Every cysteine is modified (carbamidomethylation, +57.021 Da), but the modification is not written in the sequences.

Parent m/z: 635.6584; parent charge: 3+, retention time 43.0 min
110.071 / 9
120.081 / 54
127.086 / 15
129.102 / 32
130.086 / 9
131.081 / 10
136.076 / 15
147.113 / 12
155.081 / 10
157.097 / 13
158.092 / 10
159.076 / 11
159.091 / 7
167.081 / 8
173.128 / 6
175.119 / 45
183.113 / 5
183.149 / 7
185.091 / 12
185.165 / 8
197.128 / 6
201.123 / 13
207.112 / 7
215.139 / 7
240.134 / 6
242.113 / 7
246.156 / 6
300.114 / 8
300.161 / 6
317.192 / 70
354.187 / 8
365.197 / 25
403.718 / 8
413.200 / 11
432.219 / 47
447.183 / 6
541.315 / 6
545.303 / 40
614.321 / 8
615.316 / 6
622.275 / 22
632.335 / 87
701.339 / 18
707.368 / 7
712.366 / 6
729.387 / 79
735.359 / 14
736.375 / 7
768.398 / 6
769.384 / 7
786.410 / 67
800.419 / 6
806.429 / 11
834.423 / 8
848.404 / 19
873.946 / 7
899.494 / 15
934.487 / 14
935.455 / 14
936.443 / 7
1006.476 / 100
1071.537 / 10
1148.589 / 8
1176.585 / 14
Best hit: ASFCRLVGDLGPSLDAAR
How sure: 99%
Lower-ranked matches: -
Modified residues: only the fixed ones | Monoisotopic mass: 1903.9574 Da | Error: -2.1 ppm | Matched intensity: 81% | Bonds covered: 14 of 17
Fragment matches:
| m/z | ion |
|---|---|
| 175.119 | y1+ |
| 246.156 | y2+ |
| 317.192 | y3+ |
| 432.219 | y4+ |
| 545.303 | y5+ |
| 632.335 | y6+ |
| 729.387 | y7+ |
| 365.197 | y7++ |
| 786.410 | y8+ |
| 899.494 | y9+ |
| 1071.537 | y11+ |
| 800.419 | y15++ |
| 873.946 | y16++ |
| 159.076 | b2+ |
| 622.275 | b5+ |
| 735.359 | b6+ |
| 834.423 | b7+ |
| 1006.476 | b9+ |
| 1176.585 | b11+ |
| 158.092 | y1-NH3+ |
| 614.321 | y6-H2O+ |
| 712.366 | y7-NH3+ |
| 768.398 | y8-H2O+ |
| 769.384 | y8-NH3+ |
| 131.081 | a2+ |
| 707.368 | a6+ |
| 806.429 | a7+ |
| 1148.589 | a11+ |
| 127.086 | int GP-CO |
| 129.102 | int VG-CO |
| 155.081 | int GP |
| 157.097 | int VG |
| 167.081 | int PS-H2O |
| 173.128 | int SL-CO |
| 183.113 | int SL-H2O |
| 185.091 | int PS |
| 201.123 | int SL |
| 242.113 | int GPS |
| 413.200 | int PSLD |
| 120.081 | imm. F |

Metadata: Experimental condition: run type: standard. Precursor fragmentation: HCD. No biological sample was used; the peptides were synthesised.